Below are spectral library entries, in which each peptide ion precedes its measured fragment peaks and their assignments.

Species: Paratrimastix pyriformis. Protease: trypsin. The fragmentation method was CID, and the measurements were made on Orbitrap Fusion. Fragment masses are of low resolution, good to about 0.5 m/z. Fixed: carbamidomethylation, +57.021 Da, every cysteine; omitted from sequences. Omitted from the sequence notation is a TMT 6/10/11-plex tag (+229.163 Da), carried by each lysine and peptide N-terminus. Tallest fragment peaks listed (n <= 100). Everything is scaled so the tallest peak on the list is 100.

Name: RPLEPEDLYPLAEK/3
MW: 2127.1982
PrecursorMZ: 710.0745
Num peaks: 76
211.13 1
349.34 1
363.27 5 b4 2+
376.33 8 y1
377.37 1 y1 M+1
385.27 4
393.82 22 y5 2+
411.45 1
466.92 3
475.29 7 y6 2+
476.27 5
485.18 2
487.27 1
504.24 1
505.30 13 y2
506.34 2 y2 M+1
524.71 2 b7-H2O 2+
533.13 2
533.85 61 b7 2+
551.87 1
576.27 26 y3
577.39 3 y3 M+1
581.88 1
590.33 32 b8 2+
591.64 1
632.29 3
641.90 1
648.91 1
657.83 11
658.74 2
663.04 4 b9-H2O 2+
670.66 2
671.92 100 b9 2+
674.21 1
688.22 1
689.41 10 y4
690.55 1 y4 M+1
697.41 1
698.79 2
720.34 7 b10 2+
725.32 3 b4
726.11 1
754.71 1
763.09 2
776.99 16 b11 2+
777.84 1
785.19 1
785.79 1
786.63 73 y5
798.44 1
812.52 12 b12 2+
868.15 2 b13-H2O 2+
871.59 2
876.92 7 b13 2+
896.59 6
949.42 4 y6
950.28 3
951.49 1
952.85 2
953.51 3
985.51 3
986.33 2
987.25 2
1034.78 2
1035.59 1
1062.62 13 y7
1063.52 3 y7 M+1
1066.53 4 b7
1177.68 1
1179.73 7 b8
1180.77 1 b8 M+1
1314.91 1
1342.82 17 b9
1343.75 4 b9 M+1
1344.54 1
1403.87 2
Confidence: 99%

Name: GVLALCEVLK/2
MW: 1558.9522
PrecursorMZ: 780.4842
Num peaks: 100
230.23 15
259.24 6 a1
287.20 23 b1
356.98 6
358.27 30 a2
359.29 11
376.35 70 y1
377.43 14 y1 M+1
386.27 42 b2
387.28 15 b2 M+1
471.31 11 a3 or y2-H2O
472.36 4
489.35 51 y2
490.33 21 y2 M+1
499.34 55 b3
500.39 24 b3 M+1
542.41 7 a4
560.50 12
570.40 71 b4
571.34 33 b4 M+1
572.42 4
588.44 33 y3
589.42 20
655.42 9
656.52 5
661.45 7
668.79 6
683.41 47 b5
684.41 34
694.65 5
700.46 8 y4-NH3
702.22 12
703.18 14
703.95 7
707.43 10
712.47 27
713.50 13
717.33 20 y4
718.34 29
730.20 7
732.73 6
734.42 5
735.58 18
745.22 10
746.13 6
752.57 6
753.27 7
754.07 5
757.52 8
760.04 100
761.28 6
762.84 5
763.73 6
765.48 22
768.41 5
769.08 13
772.11 41
814.56 13
815.36 22
831.99 5
843.48 14 b6
844.58 16
861.56 6
877.50 55 y5
878.57 58
882.40 7
888.58 6
907.00 4
945.52 7
950.09 8
955.08 4
963.56 6
972.58 32 b7
973.62 41
983.43 8
990.57 39 y6
991.71 55
1044.74 6
1058.59 5
1061.68 30 y7
1062.80 69
1071.67 33 b8
1072.80 53
1174.81 25 y8
1175.82 56
1177.05 5
1184.83 22 b9
1185.83 48
1186.87 6
1203.72 7
1274.88 10
1290.68 5
1330.92 5
1331.90 24
1387.85 5
1402.95 30
1403.98 51
1404.97 26
1405.99 69
1406.96 39
Confidence: 99%

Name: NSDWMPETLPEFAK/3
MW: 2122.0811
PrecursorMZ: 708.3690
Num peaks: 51
227.22 2
230.17 1
310.14 3
311.29 1
328.20 2
374.14 2
376.33 9 y1
377.27 2 y1 M+1
402.02 1
410.95 33 y5 2+
412.18 1
445.13 2
447.31 8 y2
448.25 2 y2 M+1
467.11 1
517.79 1
546.26 1
581.73 1
586.97 17 b8-H2O 2+
594.34 8 y3
595.47 7
596.15 8 b8 2+
622.13 1
629.59 2
630.65 5
631.37 4
638.49 1
642.34 1
643.56 100 b9-H2O 2+
645.04 1
645.86 1
652.50 18 b9 2+
696.67 3 y10 2+
723.42 2
732.33 2
820.46 56 y5
821.47 27 y5 M+1
822.63 4
824.60 1
839.29 7 b12 2+
863.82 18
874.30 6 b13 2+
874.97 10
933.47 1
1169.81 1
1172.60 4 b8-H2O
1173.65 2 b8-H2O M+1
1190.68 1
1303.72 13 b9
1304.69 10 b9 M+1
1305.66 3
Confidence: 99%

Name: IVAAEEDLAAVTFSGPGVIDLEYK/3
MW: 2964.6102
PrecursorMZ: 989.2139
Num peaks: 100
376.39 7 y1
488.86 6
536.51 10
539.39 10 y2
540.16 7
571.37 32 b9 2+
572.06 14
603.21 11
606.94 32 b10 2+
631.21 11
632.09 30 y9 2+
633.01 7
646.25 21
647.12 9
656.46 36 b11 2+
657.50 12
658.75 6
660.83 11
668.17 10
697.94 32 b12-H2O 2+
698.62 31
707.15 36 b12 2+
759.42 10
762.90 6
771.09 29
771.80 44 b13-H2O 2+
772.42 13
775.95 7
780.66 12 b13 2+
781.57 22 y4
816.22 7
823.71 14
824.53 35
828.10 8 y13 2+
828.71 6
842.77 7
843.54 26 b15-H2O 2+
876.13 9
879.51 10 y5-NH3
887.85 8
896.54 31 y5
920.86 17
923.71 6
925.62 12
927.27 6
929.25 8
932.22 7
953.96 6
957.55 20 b7
958.88 9
962.33 9
968.52 16
970.33 15 b18-H2O 2+
971.48 6
976.54 16
977.43 23
1009.59 55 y6
1010.67 17 y6 M+1
1011.77 7
1035.72 17 b19 2+
1036.59 12
1070.54 10 b8
1098.11 7
1107.33 7
1108.72 14 y7
1109.66 10 y7 M+1
1138.77 10
1141.78 14 b9
1142.79 10 b9 M+1
1154.68 7
1162.82 9
1178.51 7
1205.58 19
1212.77 18 b10
1213.84 14 b10 M+1
1215.00 7
1217.53 7
1219.73 16
1236.08 7
1243.13 100
1262.96 61 y22 2+
1263.98 29
1275.77 9
1279.82 9
1295.88 6 b23 2+
1296.69 6
1311.88 62 b11
1312.91 32 b11 M+1
1319.90 38 y10
1321.17 27
1406.87 22 y11
1407.71 19 y11 M+1
1412.97 17 b12
1414.00 8 b12 M+1
1420.35 7
1554.98 8
1655.22 6
1685.97 9 b15-H2O
1687.02 8 b15-H2O M+1
1704.02 9 b15
Confidence: 99%

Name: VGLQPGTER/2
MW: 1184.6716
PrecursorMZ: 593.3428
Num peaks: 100
175.18 9 y1
188.16 2
229.45 2
230.29 30
231.32 2
238.25 3
256.18 2
269.27 2
287.15 2 y2-NH3
301.39 15 a1
304.30 3 y2
321.04 2
327.13 2
329.32 20 b1
339.12 2
355.15 8
367.22 4
385.19 5
386.33 13 b2
387.12 3
388.06 2
402.41 3
405.24 2
409.64 1
442.02 2
462.26 2 y4
463.43 2
471.46 7 a3
481.23 3 b3-H2O
497.32 5
499.35 37 b3
506.24 2
507.17 2
516.33 6
524.17 5
525.33 4
529.28 2
541.21 3 y5-H2O
542.24 23 y5-NH3
543.26 5 y5-NH3 M+1
544.50 3
545.51 3
553.44 2
554.29 3
558.23 2
559.27 40 y5
560.26 3 y5 M+1
561.27 37
562.27 12
563.49 2
566.20 2
567.06 3
568.67 3
570.24 2
571.37 28
572.43 11
575.48 14
576.94 5
577.58 5
581.20 4
582.12 2
584.50 52 prec-H2O 2+
585.53 2
599.35 9 a4
626.68 5
627.41 100 b4
628.45 6 b4 M+1
635.43 2
643.18 2
652.44 1
669.29 3 y6-H2O
670.17 5
687.29 11 y6
703.09 2
739.03 2
781.41 9 b6
799.30 2
800.43 9 y7
811.28 1
843.42 2
853.97 2
857.49 69 y8
858.72 6
864.51 2 b7-H2O
882.46 10 b7
956.53 18
957.70 2
967.35 2
983.55 5
992.45 2
993.46 4
994.19 2
1010.56 4
1011.72 38 b8
1014.17 2
1027.54 33
1028.59 37
1029.57 14
1030.48 12
1031.60 15
Confidence: 99%